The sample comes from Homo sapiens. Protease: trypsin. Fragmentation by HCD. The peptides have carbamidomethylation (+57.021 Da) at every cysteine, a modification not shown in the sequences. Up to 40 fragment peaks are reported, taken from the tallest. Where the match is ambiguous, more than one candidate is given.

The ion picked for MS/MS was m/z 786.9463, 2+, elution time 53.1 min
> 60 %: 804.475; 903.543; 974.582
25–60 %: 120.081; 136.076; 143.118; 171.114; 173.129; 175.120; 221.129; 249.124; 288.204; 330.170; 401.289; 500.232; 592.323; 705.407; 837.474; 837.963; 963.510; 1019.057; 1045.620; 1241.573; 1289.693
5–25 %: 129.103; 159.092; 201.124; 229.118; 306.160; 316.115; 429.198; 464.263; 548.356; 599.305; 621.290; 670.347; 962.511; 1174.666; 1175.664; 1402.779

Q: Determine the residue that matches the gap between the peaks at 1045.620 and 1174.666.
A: The residue matching the gap of 129.046 is glutamate (E), residue mass 129.043.

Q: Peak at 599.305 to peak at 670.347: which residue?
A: The residue matching the gap of 71.042 is alanine (A), residue mass 71.037.

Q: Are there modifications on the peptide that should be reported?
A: No.

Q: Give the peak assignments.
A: 804.475 y7, 974.582 y9, 903.543 y8, 120.081 Imm-F, 705.407 y6, 175.120 y1, 1045.620 y10, 171.114 b2, 1289.693 y12, 143.118 a2, 592.323 y5, 201.124 int LD-CO, 464.263 y4, 1402.779 y13, 1175.664 y11+i, 599.305 b6, 670.347 b7, 316.115 int DEA, 229.118 int LD, 1174.666 y11, 429.198 int LDEA

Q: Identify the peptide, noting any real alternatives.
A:
1) AVLDEAAVVLQAAFR	0.99

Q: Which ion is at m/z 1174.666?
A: At m/z 1174.666 the ion is y11, which denotes the last 11 residues (EAAVVLQAAFR), charge 1+.

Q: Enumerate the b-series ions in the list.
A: b2, b6 and b7.

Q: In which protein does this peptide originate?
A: IQ domain-containing protein E (IQCE, Q6IPM2), residues 540 to 554.

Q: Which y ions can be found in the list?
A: y1, y4, y5, y6, y7, y8, y9, y10, y11, y12 and y13.